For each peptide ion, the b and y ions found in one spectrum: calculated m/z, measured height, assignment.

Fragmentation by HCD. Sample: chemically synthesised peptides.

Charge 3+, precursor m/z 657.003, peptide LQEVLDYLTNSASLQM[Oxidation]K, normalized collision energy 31
147.113 ... 47 = y1
242.150 ... 100 = b2
294.148 ... 25 = y2
311.665 ... 6 = y5++
347.184 ... 1 = y6++
371.193 ... 43 = b3
390.700 ... 6 = y7++
422.207 ... 14 = y3
447.721 ... 1 = y8++
470.261 ... 28 = b4
498.245 ... 7 = y9++
535.291 ... 24 = y4
554.787 ... 3 = y10++
583.345 ... 5 = b5
622.323 ... 53 = y5
636.319 ... 2 = y11++
693.360 ... 35 = y6
698.372 ... 61 = b6
750.374 ... 8 = y13++
780.392 ... 45 = y7
861.435 ... 58 = b7
894.435 ... 27 = y8
974.519 ... 8 = b8
995.483 ... 34 = y9
1108.567 ... 14 = y10
1386.657 ... 3 = y12

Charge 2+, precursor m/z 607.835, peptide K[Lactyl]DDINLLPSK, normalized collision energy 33
147.113 ... 21 = y1
234.145 ... 22 = y2
316.150 ... 15 = b2
331.198 ... 100 = y3
431.177 ... 25 = b3
444.282 ... 14 = y4
544.261 ... 8 = b4
557.366 ... 3 = y5
658.304 ... 8 = b5
671.409 ... 10 = y6
771.388 ... 13 = b6
784.493 ... 4 = y7
884.472 ... 2 = b7
899.520 ... 13 = y8
1014.547 ... 13 = y9
1068.557 ... 4 = b9

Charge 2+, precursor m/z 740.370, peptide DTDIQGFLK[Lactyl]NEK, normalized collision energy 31
147.113 ... 22 = y1
217.082 ... 26 = b2
276.155 ... 11 = y2
332.109 ... 100 = b3
390.198 ... 27 = y3
425.737 ... 3 = y6++
445.193 ... 17 = b4
590.314 ... 30 = y4
630.273 ... 4 = b6
667.317 ... 1 = b11++
682.856 ... 3 = y11++
703.398 ... 30 = y5
777.341 ... 2 = b7
850.467 ... 26 = y6
907.488 ... 88 = y7
1035.547 ... 37 = y8
1090.542 ... 2 = b9
1148.631 ... 11 = y9
1204.584 ... 1 = b10
1263.658 ... 3 = y10
1333.627 ... 1 = b11

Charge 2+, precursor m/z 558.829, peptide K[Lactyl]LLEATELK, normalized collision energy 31
147.113 ... 26 = y1
260.197 ... 25 = y2
281.166 ... 1 = y5++
314.207 ... 51 = b2
389.239 ... 7 = y3
402.229 ... 2 = y7++
427.292 ... 19 = b3
490.287 ... 6 = y4
561.324 ... 24 = y5
690.367 ... 37 = y6
803.451 ... 100 = y7
857.461 ... 1 = b7
916.535 ... 14 = y8

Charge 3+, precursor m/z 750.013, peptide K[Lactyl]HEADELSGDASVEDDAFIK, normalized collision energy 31
147.113 ... 100 = y1
260.197 ... 24 = y2
327.148 ... 10 = b5++
338.182 ... 35 = b2
391.669 ... 2 = b6++
407.265 ... 5 = y3
467.225 ... 7 = b3
468.737 ... 10 = y8++
478.302 ... 20 = y4
491.727 ... 21 = b8++
512.253 ... 4 = y9++
538.262 ... 13 = b4
577.752 ... 10 = b10++
593.329 ... 18 = y5
613.270 ... 9 = b11++
677.312 ... 2 = y13++
708.356 ... 27 = y6
782.332 ... 80 = b6
837.399 ... 85 = y7
885.869 ... 1 = b16++
895.416 ... 64 = b7
936.467 ... 47 = y8
982.448 ... 13 = b8
1023.499 ... 82 = y9
1039.469 ... 12 = b9
1094.536 ... 11 = y10
1154.496 ... 25 = b10
1209.563 ... 1 = y11
1225.533 ... 7 = b11
1266.585 ... 5 = y12
1312.565 ... 2 = b12
1353.617 ... 7 = y13

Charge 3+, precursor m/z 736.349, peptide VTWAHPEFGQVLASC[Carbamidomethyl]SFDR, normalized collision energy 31
175.119 ... 43 = y1
201.123 ... 25 = b2
290.146 ... 4 = y2
342.642 ... 1 = y5++
386.158 ... 13 = y6++
437.214 ... 9 = y3
524.246 ... 20 = y4
577.275 ... 28 = b10++
595.299 ... 29 = b5
620.293 ... 6 = y11++
626.809 ... 12 = b11++
683.351 ... 1 = b12++
684.277 ... 23 = y5
718.870 ... 6 = b13++
758.348 ... 1 = y13++
771.309 ... 88 = y6
821.394 ... 8 = b7
842.346 ... 100 = y7
842.401 ... 10 = b15++
955.430 ... 64 = y8
959.451 ... 1 = b17++
1003.963 ... 3 = y17++
1025.484 ... 7 = b9
1054.486 ... 26 = y18++
1054.499 ... 26 = y9
1153.542 ... 51 = b10
1182.557 ... 1 = y10
1252.611 ... 23 = b11
1365.695 ... 1 = b12
1612.742 ... 1 = y14

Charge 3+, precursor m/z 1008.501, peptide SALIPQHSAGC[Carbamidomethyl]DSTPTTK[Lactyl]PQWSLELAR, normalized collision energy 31
159.076 ... 10 = b2
175.119 ... 12 = y1
246.156 ... 5 = y2
272.160 ... 51 = b3
359.240 ... 7 = y3
385.245 ... 10 = b4
437.743 ... 1 = y7++
482.297 ... 1 = b5
488.283 ... 3 = y4
550.298 ... 22 = y9++
561.772 ... 1 = b11++
601.367 ... 3 = y5
650.356 ... 7 = y10++
688.399 ... 12 = y6
700.880 ... 1 = y11++
747.415 ... 3 = b7
751.404 ... 2 = y12++
799.930 ... 30 = y13++
834.447 ... 1 = b8
862.899 ... 1 = b17++
874.478 ... 11 = y7
905.484 ... 4 = b9
962.505 ... 2 = b10
1002.537 ... 5 = y8
1095.528 ... 2 = y19++
1099.589 ... 100 = y9
1268.610 ... 1 = b23++
1299.706 ... 12 = y10
1324.595 ... 1 = b13
1400.753 ... 6 = y11
1433.214 ... 1 = y25++
1501.801 ... 3 = y12
1598.854 ... 17 = y13
1786.933 ... 1 = y15

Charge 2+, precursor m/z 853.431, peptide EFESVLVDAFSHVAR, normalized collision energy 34
175.119 ... 13 = y1
246.156 ... 9 = y2
277.118 ... 27 = b2
345.224 ... 5 = y3
406.161 ... 11 = b3
451.728 ... 2 = y8++
482.283 ... 8 = y4
493.193 ... 9 = b4
557.804 ... 2 = y10++
569.315 ... 15 = y5
592.261 ... 5 = b5
607.338 ... 2 = y11++
650.854 ... 1 = y12++
705.345 ... 3 = b6
716.384 ... 19 = y6
787.421 ... 56 = y7
902.448 ... 79 = y8
1001.516 ... 80 = y9
1114.600 ... 100 = y10
1213.669 ... 16 = y11
1300.701 ... 27 = y12
1429.743 ... 9 = y13

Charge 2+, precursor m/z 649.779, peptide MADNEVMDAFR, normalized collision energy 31
175.119 ... 100 = y1
203.085 ... 19 = b2
318.112 ... 9 = b3
322.187 ... 5 = y2
393.224 ... 18 = y3
508.251 ... 10 = y4
561.197 ... 6 = b5
639.292 ... 39 = y5
738.360 ... 33 = y6
867.403 ... 15 = y7
981.446 ... 11 = y8
1096.473 ... 15 = y9
1167.510 ... 6 = y10

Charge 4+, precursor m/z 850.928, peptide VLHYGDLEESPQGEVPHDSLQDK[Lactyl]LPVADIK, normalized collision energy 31
147.113 ... 15 = y1
213.160 ... 1 = b2
260.197 ... 36 = y2
321.695 ... 7 = y6++
343.169 ... 6 = b6++
350.219 ... 27 = b3
375.224 ... 8 = y3
378.237 ... 2 = y7++
399.711 ... 1 = b7++
446.261 ... 18 = y4
464.232 ... 4 = b8++
478.295 ... 1 = y8++
513.282 ... 8 = b4
528.753 ... 3 = b9++
545.329 ... 5 = y5
570.303 ... 4 = b5
572.269 ... 9 = b10++
599.838 ... 1 = y10++
620.796 ... 2 = b11++
642.382 ... 100 = y6
684.825 ... 2 = b12++
685.330 ... 17 = b6
713.336 ... 4 = b13++
721.043 ... 1 = y19+++
735.015 ... 1 = b20+++
753.394 ... 36 = y20+++
755.466 ... 21 = y7
757.409 ... 1 = y13++
777.857 ... 1 = b14++
782.404 ... 5 = y21+++
798.414 ... 20 = b7
825.938 ... 6 = y14++
868.433 ... 1 = y23+++
874.465 ... 28 = y15++
875.918 ... 2 = b16++
882.749 ... 1 = b23+++
923.999 ... 4 = y16++
927.457 ... 28 = b8
955.582 ... 12 = y8
988.520 ... 1 = y17++
1001.961 ... 1 = b18++
1017.031 ... 14 = y18++
1045.477 ... 1 = b19++
1056.500 ... 28 = b9
1063.518 ... 3 = y28+++
1070.609 ... 16 = y9
1081.060 ... 3 = y19++
1102.019 ... 3 = b20++
1129.587 ... 18 = y20++
1143.532 ... 32 = b10
1166.048 ... 2 = b21++
1173.103 ... 3 = y21++
1198.668 ... 5 = y10
1223.562 ... 14 = b22++
1237.624 ... 1 = y22++
1240.584 ... 1 = b11
1311.752 ... 1 = y11
1323.620 ... 3 = b23++
1368.643 ... 1 = b12
1398.784 ... 4 = y12
1425.664 ... 1 = b13
1513.811 ... 3 = y13
1554.707 ... 1 = b14
1653.776 ... 4 = b15
1747.922 ... 4 = y15

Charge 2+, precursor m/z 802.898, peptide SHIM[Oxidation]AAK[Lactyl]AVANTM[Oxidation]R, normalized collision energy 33
175.119 ... 6 = y1
225.098 ... 100 = b2
338.182 ... 41 = b3
485.218 ... 18 = b4
608.282 ... 8 = y5
707.350 ... 11 = y6
759.382 ... 8 = y13++
778.388 ... 10 = y7
827.408 ... 9 = b7
898.445 ... 7 = b8
978.504 ... 8 = y8
1120.578 ... 15 = y10
1267.613 ... 11 = y11

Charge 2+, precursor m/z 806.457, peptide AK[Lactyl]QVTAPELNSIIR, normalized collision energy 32
175.119 ... 16 = y1
272.160 ... 72 = b2
288.203 ... 4 = y2
400.219 ... 61 = b3
401.287 ... 1 = y3
471.274 ... 11 = y8++
488.319 ... 1 = y4
499.287 ... 13 = b4
600.335 ... 5 = b5
602.362 ... 4 = y5
671.372 ... 4 = b6
715.446 ... 7 = y6
719.401 ... 1 = b13++
768.425 ... 1 = b7
844.489 ... 2 = y7
897.468 ... 1 = b8
941.541 ... 100 = y8
1012.579 ... 38 = y9
1113.626 ... 90 = y10
1124.595 ... 1 = b10
1212.695 ... 37 = y11
1324.711 ... 5 = b12
1340.753 ... 30 = y12

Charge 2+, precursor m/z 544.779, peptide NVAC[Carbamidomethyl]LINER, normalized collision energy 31
175.119 ... 16 = y1
214.119 ... 43 = b2
266.148 ... 1 = y4++
285.156 ... 13 = b3
304.162 ... 2 = y2
402.705 ... 3 = y6++
418.204 ... 13 = y3
438.224 ... 2 = y7++
445.186 ... 7 = b4
487.758 ... 1 = y8++
531.289 ... 19 = y4
644.373 ... 22 = y5
671.354 ... 1 = b6
804.403 ... 38 = y6
875.440 ... 100 = y7
914.440 ... 1 = b8

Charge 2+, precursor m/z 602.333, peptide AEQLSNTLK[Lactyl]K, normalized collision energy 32
147.113 ... 52 = y1
201.087 ... 87 = b2
329.146 ... 100 = b3
338.205 ... 2 = y5++
347.229 ... 51 = y2
442.230 ... 22 = b4
460.313 ... 11 = y3
502.293 ... 3 = y8++
529.262 ... 11 = b5
561.361 ... 8 = y4
566.814 ... 3 = y9++
675.404 ... 8 = y5
744.352 ... 1 = b7
762.436 ... 47 = y6
875.520 ... 22 = y7
1003.578 ... 11 = y8